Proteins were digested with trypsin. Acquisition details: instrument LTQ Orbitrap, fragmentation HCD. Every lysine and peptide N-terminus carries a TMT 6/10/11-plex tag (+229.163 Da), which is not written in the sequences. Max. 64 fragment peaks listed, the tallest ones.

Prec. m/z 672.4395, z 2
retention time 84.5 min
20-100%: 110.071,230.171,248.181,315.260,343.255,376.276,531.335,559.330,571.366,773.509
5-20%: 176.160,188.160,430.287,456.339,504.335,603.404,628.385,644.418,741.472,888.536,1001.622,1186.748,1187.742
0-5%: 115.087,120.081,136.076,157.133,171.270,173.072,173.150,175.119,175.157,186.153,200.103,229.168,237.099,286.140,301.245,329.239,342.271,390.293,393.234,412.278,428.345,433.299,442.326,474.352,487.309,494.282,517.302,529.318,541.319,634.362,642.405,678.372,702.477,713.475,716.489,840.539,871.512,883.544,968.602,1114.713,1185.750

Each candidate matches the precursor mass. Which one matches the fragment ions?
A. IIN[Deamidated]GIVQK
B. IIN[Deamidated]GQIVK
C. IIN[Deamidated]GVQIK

Choice A (IIN[Deamidated]GIVQK).

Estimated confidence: almost certain
Identified fragments: 230.17 -> intact tag | 343.26 -> b1 | 571.37 -> b3 | 773.51 -> y5 | 315.26 -> a1 | 376.28 -> y1 | 888.54 -> y6 | 456.34 -> b2 | 504.34 -> y2 | 603.40 -> y3 | 1001.62 -> y7 | 628.39 -> b4 | 741.47 -> b5 | 840.54 -> b6 | 286.14 -> int. IN[Deamidated]G | 428.35 -> a2 | 487.31 -> y2-NH3 | 713.48 -> a5 | 968.60 -> b7 | 871.51 -> y6-NH3 | 716.49 -> y4